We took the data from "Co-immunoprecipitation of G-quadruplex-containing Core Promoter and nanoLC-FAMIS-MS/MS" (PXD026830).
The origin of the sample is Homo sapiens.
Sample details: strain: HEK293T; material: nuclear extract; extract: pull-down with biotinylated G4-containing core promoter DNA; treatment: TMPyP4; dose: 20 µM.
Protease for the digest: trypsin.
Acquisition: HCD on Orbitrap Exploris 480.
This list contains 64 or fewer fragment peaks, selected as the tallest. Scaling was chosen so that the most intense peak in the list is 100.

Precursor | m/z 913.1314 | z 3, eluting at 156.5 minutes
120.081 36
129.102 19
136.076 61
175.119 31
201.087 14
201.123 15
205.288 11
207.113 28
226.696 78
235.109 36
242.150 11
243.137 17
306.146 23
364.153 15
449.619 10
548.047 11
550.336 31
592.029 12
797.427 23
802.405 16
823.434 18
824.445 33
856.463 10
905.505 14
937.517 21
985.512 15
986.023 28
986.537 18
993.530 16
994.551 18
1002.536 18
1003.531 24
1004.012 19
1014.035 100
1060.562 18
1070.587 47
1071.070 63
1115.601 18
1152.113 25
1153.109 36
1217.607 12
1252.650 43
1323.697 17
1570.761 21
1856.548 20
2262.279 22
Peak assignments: none made
Assignment: unidentified
Measured neutral mass: 2736.372 Da